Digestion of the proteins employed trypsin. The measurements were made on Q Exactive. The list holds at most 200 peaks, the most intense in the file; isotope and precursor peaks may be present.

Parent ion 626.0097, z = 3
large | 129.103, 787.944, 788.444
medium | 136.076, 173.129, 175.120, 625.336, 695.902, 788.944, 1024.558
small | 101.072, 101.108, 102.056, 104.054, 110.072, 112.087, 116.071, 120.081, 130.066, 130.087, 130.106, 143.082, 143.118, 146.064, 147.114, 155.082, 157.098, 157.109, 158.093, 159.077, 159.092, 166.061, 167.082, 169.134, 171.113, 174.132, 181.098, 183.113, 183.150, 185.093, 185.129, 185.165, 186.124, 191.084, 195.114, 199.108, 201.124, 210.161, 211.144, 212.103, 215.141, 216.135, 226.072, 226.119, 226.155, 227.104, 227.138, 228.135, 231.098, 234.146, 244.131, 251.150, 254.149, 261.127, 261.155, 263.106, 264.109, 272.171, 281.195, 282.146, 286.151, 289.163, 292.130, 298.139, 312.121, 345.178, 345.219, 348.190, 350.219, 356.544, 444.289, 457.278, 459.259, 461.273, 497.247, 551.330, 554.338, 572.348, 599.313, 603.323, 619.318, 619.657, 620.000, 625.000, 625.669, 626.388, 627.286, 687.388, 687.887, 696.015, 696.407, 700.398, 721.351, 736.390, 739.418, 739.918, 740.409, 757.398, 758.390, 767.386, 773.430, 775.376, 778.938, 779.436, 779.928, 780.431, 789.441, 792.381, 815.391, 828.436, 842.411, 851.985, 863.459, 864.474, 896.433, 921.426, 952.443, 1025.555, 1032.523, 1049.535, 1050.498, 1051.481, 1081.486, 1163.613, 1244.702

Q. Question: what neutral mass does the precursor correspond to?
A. 1875.007 Da, from (m/z − 1.00728) × 3.

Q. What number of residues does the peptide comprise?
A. Number of residues: 18.

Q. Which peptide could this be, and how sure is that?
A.
1. (ac)-MKPSPIRPVAGPGSGVQR - confident

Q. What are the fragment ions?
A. Q immonium at 101.072; K immonium at 101.108; M immonium at 104.054; R-NH3 immonium at 112.087; a1 at 146.064; y1-H2O at 157.109; y1-NH3 at 158.093; y1 at 175.120; internal GPG at 212.103; internal AGP at 226.119; internal VAG at 228.135; internal SGV at 244.131; internal PSP at 282.146; y2-NH3 at 286.151; internal PSPIR at 551.330; y6 at 603.323; y14-NH3++ at 687.388; y14++ at 695.902; y14++ M+1 at 696.407; y15++ at 739.418; y15++ M+1 at 739.918; y8 at 757.398; y16-H2O++ at 778.938; y16-NH3++ at 779.436; y16++ at 787.944; y16++ M+1 at 788.444; y16++ M+2 at 788.944; y16++ M+3 at 789.441; y9 at 828.436; y17++ at 851.985; y11 at 1024.558; y11 M+1 at 1025.555

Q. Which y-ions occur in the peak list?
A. y1, y6, y8, y9, y11, y14, y15, y16 and y17.

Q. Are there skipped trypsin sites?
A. No site was missed.